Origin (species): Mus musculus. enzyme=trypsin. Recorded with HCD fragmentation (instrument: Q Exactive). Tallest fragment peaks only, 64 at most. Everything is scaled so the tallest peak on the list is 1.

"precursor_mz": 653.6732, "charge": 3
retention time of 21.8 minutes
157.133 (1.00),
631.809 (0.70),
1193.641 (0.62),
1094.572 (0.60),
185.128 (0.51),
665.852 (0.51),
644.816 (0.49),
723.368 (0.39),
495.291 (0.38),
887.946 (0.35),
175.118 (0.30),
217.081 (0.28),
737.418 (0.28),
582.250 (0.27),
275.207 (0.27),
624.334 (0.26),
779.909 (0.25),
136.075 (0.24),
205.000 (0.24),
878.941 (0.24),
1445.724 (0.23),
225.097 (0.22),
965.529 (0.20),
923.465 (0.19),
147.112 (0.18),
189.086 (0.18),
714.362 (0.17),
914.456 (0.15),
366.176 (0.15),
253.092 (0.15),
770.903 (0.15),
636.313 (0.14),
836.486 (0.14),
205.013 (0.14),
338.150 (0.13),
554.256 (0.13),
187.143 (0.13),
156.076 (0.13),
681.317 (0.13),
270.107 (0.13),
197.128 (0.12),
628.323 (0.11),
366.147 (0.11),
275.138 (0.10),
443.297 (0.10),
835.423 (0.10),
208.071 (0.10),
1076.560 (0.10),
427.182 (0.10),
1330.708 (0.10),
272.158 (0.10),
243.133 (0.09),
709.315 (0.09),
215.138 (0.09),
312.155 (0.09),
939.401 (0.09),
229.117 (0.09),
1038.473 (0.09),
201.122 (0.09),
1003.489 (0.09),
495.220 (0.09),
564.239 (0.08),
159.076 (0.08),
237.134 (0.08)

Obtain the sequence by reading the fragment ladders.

Precursor neutral mass is 1957.998 Da (m/z 653.6732, charge state 3+).

y ions: C-terminus first, starting mass water plus a proton (19.018):
y1 147.112: +128.094 = K
y2 275.207: +128.095 = K
y4 495.291: +220.084 = perhaps G + Y (order unknown)
y5 624.334: +129.043 = E
y6 737.418: +113.084 = L/I
y7 836.486: +99.068 = V
y8 965.529: +129.043 = E
y9 1094.572: +129.043 = tentatively E
y10 1193.641: +99.069 = V
y11 1330.708: +137.067 = H
y12 1445.724: +115.016 = D
Last y ion to MH+: 513.28 = a gap, left open

From a start of one proton (1.007), the b ions read from the N-terminal end:
b2 185.128: +184.121 = perhaps A + L/I (order unknown)
b3 272.158: +87.030 = S

From b 272.158, y 1445.724 and the neutral mass: 242.13 = perhaps E + L/I, or K + N (order unknown)

Reading, N- to C-terminus: (184.121 Da)S(242.13 Da)DHV(129.043 Da)EVLE(220.084 Da)KK (unresolved stretches are given as masses). I and L are not distinguished.

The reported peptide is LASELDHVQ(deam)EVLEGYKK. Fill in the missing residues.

184.121: LA, 184.121 by calculation
242.13: EL, 242.127 by calculation
129.043: Q(deam), 129.043 by calculation
220.084: GY, 220.085 by calculation
Its calculated mass is 1958.000 Da, and the precursor gives 1957.998.

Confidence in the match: confident
Marked peaks:
147.112: y1
275.207: y2
495.291: y4
624.334: y5
737.418: y6
836.486: y7
965.529: y8
1094.572: y9
1193.641: y10
1330.708: y11
665.852: y11++
1445.724: y12
723.368: y12++
779.909: y13++
887.946: y15++
923.465: y16++
185.128: b2
272.158: b3
1076.560: y9-H2O
714.362: y12-H2O++
770.903: y13-H2O++
835.423: y14-H2O++
878.941: y15-H2O++
914.456: y16-H2O++
157.133: a2
159.076: AS internal
189.086: SE-CO internal
201.122: LD-CO internal
215.138: EL-CO internal
217.081: SE internal
225.097: DH-CO internal
229.117: LD internal
237.134: HV internal
243.133: EL internal
253.092: DH internal
366.176: LDH internal
495.220: ELDH internal
136.075: imm(Y)